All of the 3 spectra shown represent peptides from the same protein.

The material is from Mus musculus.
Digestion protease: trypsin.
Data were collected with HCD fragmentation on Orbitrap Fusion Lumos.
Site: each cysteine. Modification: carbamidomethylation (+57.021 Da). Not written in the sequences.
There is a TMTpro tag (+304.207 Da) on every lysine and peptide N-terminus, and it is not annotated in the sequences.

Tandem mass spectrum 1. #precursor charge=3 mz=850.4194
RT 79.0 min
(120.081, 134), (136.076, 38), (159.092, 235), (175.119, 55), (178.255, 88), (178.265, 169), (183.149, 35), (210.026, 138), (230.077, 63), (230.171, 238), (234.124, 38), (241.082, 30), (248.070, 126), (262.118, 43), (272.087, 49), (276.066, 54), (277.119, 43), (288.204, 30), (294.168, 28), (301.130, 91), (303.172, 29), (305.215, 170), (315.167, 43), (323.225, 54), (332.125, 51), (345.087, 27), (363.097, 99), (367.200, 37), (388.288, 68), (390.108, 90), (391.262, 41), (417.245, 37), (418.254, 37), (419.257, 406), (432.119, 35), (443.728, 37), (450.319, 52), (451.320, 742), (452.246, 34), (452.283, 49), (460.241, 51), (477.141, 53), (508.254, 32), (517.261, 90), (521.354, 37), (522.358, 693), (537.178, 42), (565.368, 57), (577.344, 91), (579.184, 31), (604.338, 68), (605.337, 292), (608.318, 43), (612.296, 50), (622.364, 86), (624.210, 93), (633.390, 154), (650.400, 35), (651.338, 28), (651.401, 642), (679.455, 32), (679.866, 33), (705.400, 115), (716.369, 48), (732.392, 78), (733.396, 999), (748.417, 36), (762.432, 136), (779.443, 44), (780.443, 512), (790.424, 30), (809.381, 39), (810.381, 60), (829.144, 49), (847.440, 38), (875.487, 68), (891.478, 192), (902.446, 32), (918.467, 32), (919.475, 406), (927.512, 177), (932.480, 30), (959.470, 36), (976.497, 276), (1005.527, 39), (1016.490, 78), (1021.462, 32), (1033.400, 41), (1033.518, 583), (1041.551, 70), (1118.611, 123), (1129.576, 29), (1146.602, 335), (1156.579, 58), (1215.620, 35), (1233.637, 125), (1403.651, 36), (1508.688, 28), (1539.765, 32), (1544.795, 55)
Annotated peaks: 451.32: y1, 522.36: y2, 651.40: y3, 780.44: y4, 927.51: y5, 1041.55: y6, 1156.58: y7, 1403.65: y9, 419.26: b1, 605.34: b2, 733.40: b3, 919.48: b4, 976.50: b5, 1033.52: b6, 1146.60: b7, 1233.64: b8, 1508.69: b10, 633.39: y3-H2O, 762.43: y4-H2O, 716.37: b3-NH3, 902.45: b4-NH3, 959.47: b5-NH3, 1016.49: b6-NH3, 1129.58: b7-NH3, 1215.62: b8-H2O, 391.26: a1, 577.34: a2, 705.40: a3, 891.48: a4, 1005.53: a6, 1118.61: a7, 230.08: int. DN, 234.12: int. NF-CO, 248.07: int. SC, 262.12: int. NF, 276.07: int. CD, 277.12: int. FE, 301.13: int. WGG, 315.17: int. GGLS, 345.09: int. SCD-H2O, 363.10: int. SCD, 390.11: int. CDN, 477.14: int. SCDN, 537.18: int. CDNF, 120.08: immonium F, 159.09: immonium W, 305.22: whole tag
Top hit: NWQWGGLSCDNFEEAK
Estimated confidence: 0.99
Alternatives: none in contention

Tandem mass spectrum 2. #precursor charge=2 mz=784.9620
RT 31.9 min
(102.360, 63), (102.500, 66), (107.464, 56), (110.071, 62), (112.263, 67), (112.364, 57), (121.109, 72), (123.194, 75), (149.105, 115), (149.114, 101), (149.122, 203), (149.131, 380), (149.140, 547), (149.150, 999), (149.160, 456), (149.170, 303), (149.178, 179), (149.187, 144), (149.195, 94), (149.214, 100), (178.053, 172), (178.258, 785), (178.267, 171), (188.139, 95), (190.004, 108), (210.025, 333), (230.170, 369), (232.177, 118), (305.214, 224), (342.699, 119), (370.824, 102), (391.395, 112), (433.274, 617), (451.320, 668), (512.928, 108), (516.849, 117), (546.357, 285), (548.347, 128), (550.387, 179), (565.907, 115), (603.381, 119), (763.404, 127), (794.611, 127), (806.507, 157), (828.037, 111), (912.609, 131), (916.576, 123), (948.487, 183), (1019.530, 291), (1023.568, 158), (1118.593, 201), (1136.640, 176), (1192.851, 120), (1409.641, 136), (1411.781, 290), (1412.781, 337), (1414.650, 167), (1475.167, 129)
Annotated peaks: 451.32: y1, 550.39: y2, 806.51: y5, 1023.57: y7, 1136.64: y8, 433.27: b1, 546.36: b2, 603.38: b3, 763.40: b4, 948.49: b6, 1019.53: b7, 1118.59: b8, 305.21: whole tag
Top hit: QLGCGQAVK
Estimated confidence: 0.99
Alternatives: none in contention

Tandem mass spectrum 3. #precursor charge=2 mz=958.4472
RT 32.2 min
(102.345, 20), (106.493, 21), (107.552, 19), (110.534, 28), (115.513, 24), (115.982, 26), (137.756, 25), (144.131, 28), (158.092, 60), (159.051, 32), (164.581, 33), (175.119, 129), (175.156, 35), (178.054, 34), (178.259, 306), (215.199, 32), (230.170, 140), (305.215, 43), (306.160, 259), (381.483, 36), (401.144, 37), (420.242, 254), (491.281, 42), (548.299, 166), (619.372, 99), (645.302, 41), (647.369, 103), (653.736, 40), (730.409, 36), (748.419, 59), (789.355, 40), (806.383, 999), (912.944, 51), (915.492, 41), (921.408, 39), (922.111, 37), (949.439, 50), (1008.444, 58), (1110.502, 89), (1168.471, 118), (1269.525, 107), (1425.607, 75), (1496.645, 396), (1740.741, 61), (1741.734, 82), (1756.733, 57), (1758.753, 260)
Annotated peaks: 175.12: y1, 306.16: y2, 806.38: y7, 921.41: y8, 1008.44: y9, 1168.47: y10, 1269.53: y11, 1425.61: y13, 1496.65: y14, 420.24: b1, 491.28: b2, 548.30: b3, 647.37: b4, 748.42: b5, 1110.50: b8, 158.09: y1-NH3, 645.30: y5-NH3, 789.36: y7-NH3, 730.41: b5-H2O, 619.37: a4, 949.44: precursor-H2O^2, 305.22: whole tag
Top hit: DAGVTCSDGSNLEMR
Estimated confidence: 0.99
Alternatives: none in contention

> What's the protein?
Scavenger receptor cysteine-rich type 1 protein M130 (Cd163, Q2VLH6).

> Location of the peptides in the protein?
DAGVTCSDGSNLEMR (144-158), NWQWGGLSCDNFEEAK (453-468), QLGCGQAVK (970-978).

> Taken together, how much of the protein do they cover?
That is 40 of 1121 residues, so 4%.